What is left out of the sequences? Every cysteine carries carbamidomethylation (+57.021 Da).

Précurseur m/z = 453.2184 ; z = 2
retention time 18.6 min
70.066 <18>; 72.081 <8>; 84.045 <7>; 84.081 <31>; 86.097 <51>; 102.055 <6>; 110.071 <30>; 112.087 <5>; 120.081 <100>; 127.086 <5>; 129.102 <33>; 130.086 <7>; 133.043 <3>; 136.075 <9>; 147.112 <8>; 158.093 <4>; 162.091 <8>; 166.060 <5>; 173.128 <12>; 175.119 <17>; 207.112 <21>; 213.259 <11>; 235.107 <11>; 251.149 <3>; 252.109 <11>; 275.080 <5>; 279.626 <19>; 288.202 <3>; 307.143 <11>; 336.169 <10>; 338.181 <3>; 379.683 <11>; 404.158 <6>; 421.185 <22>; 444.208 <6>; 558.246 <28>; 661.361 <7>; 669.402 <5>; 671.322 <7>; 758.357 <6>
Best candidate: FSIHNCK
Assignment confidence: 0.99
Other possibilities: none in contention
Modified residues: only the fixed ones; Formula: C39H60N12O11S; Precursor error: -0.3 ppm; Bonds covered: 6 of 6; From protein: Protein kinase C (DPMN_093757, A0A9D4L651); Precursor neutral mass: 904.422 Da; Order taken from the database: none
Peak identities: 120.081: imm F, 86.097: imm L/I, 129.102: y1-H2O, 84.081: imm K-NH3, 110.071: imm H, 558.246: y4, 421.185: y3, 207.112: a2, 279.626: y4^2, 252.109: internal HN, 307.143: y2, 379.683: y6^2, 235.107: b2, 336.169: y5^2, 147.112: y1, 671.322: y5, 130.086: y1-NH3, 444.208: prec-H2O^2, 404.158: y3-NH3, 758.357: y6, 275.080: internal NC, 133.043: imm C(cam), 338.181: internal SIH, 251.149: internal IH

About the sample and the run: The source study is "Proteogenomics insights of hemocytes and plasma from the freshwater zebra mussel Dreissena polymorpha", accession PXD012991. The sample was obtained from Dreissena polymorpha. Cleavage enzyme: trypsin. Spectra from Q Exactive.